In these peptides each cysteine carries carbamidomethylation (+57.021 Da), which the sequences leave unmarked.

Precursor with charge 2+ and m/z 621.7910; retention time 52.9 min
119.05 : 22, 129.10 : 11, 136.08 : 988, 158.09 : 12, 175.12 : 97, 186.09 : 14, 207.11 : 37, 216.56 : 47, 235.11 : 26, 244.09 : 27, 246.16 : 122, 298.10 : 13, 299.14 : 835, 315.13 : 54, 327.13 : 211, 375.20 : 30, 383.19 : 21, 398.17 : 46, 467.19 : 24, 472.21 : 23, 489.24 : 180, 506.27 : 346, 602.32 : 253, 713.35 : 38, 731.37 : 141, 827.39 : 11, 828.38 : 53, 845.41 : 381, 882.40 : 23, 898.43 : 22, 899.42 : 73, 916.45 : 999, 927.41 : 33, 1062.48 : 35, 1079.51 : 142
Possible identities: {"YYANELNEAR": "confident"}
Molecular formula: C54H79N15O19; Theoretical neutral mass: 1241.5677 Da; Error: -0.2 ppm; Explained intensity: 90%; Bonds covered: 9 of 9; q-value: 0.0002; Precursor neutral mass: 1241.567 Da; Order not fixed by the main ion series: none
Peaks accounted for:
119.05 : 22 n/a, 129.10 : 11 n/a, 136.08 : 988 imm Y, 158.09 : 12 y1-NH3, 175.12 : 97 y1, 186.09 : 14 int AN, 207.11 : 37 int YA-CO, 216.56 : 47 n/a, 235.11 : 26 int YA, 244.09 : 27 int NE, 246.16 : 122 y2, 298.10 : 13 n/a, 299.14 : 835 a2, 315.13 : 54 int ANE, 327.13 : 211 b2, 375.20 : 30 y3, 383.19 : 21 n/a, 398.17 : 46 b3, 467.19 : 24 n/a, 472.21 : 23 y4-NH3, 489.24 : 180 y4, 506.27 : 346 n/a, 602.32 : 253 y5, 713.35 : 38 y6-H2O, 731.37 : 141 y6, 827.39 : 11 y7-H2O, 828.38 : 53 y7-NH3, 845.41 : 381 y7, 882.40 : 23 n/a, 898.43 : 22 y8-H2O, 899.42 : 73 y8-NH3, 916.45 : 999 y8, 927.41 : 33 n/a, 1062.48 : 35 y9-NH3, 1079.51 : 142 y9

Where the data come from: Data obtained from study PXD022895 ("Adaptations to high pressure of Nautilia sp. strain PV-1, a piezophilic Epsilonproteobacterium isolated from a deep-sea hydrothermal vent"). The sample was taken from Nautilia sp. PV-1. For digestion, trypsin was used. The peptides were measured on Q Exactive HF.